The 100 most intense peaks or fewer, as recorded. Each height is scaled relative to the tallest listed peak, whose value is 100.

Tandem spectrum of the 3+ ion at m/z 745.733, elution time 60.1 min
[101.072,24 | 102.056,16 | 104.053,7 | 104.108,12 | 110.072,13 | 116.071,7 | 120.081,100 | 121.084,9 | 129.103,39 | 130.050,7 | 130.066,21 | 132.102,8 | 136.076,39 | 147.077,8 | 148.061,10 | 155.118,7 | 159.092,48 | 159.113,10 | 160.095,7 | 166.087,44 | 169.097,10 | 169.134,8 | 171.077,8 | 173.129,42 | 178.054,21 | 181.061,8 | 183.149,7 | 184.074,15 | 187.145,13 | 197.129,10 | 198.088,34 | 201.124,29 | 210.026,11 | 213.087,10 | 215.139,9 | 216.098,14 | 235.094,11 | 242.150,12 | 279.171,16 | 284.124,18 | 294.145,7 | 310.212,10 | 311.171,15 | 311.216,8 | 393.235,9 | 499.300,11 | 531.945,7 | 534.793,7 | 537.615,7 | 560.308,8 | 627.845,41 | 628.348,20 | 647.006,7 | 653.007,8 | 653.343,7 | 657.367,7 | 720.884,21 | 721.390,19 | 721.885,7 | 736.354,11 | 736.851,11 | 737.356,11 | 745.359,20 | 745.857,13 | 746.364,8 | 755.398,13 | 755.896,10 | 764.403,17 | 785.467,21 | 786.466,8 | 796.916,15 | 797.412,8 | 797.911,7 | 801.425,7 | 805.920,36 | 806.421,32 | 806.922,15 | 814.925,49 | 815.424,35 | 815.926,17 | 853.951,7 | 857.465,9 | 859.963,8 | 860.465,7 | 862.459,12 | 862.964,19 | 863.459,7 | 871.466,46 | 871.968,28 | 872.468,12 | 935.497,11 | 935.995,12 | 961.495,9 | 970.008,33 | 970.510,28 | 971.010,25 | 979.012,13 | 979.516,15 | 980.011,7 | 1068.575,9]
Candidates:
1) KRVDASKPADSVWSTLQSLF 0.99
Modified residues: none
Formula: C100H159N27O31
Share of listed intensity explained: 67%
Measured neutral mass: 2234.177 Da
Order taken from the database: K1-D4, A5-S6, P8-D10, S11-V12
Peak assignments: 101.072 imm. Q; 120.081 imm. F; 121.084 imm. F iso1; 159.092 imm. W; 160.095 imm. W iso1; 166.087 y1; 169.097 int(PA); 173.129 int(SL-CO); 187.145 int(TL-CO); 197.129 int(TL-H2O); 198.088 int(QS-H2O); 201.124 int(SL); 215.139 int(TL); 216.098 int(QS); 242.150 int(LQ); 279.171 y2; 284.124 int(PAD); 393.235 b7++; 499.300 b4; 534.793 b10++; 627.845 b12++; 628.348 b12++ iso1; 657.367 b6; 720.884 b13++; 721.390 b13++ iso1; 755.398 b14-H2O++; 755.896 b14-H2O++ iso1; 764.403 b14++; 785.467 b7; 786.466 b7 iso1; 805.920 b15-H2O++; 806.421 b15-H2O++ iso1; 806.922 b15-H2O++ iso2; 814.925 b15++; 815.424 b15++ iso1; 815.926 b15++ iso2; 862.459 b16-H2O++; 862.964 b16-H2O++ iso1; 863.459 b16-H2O++ iso2; 871.466 b16++; 871.968 b16++ iso1; 872.468 b16++ iso2; 935.497 b17++; 935.995 b17++ iso1; 970.008 b18-H2O++; 970.510 b18-H2O++ iso1; 971.010 b18-H2O++ iso2; 979.012 b18++; 979.516 b18++ iso1; 980.011 b18++ iso2; 1068.575 b10

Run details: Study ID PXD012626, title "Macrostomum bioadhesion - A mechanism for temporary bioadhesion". The sample is from Macrostomum lignano. The sample: strain: DV1; material: tail tissue; extract: deglycosylated. The digest was prepared with Lys-N. Instrument = Q Exactive; fragmentation = HCD.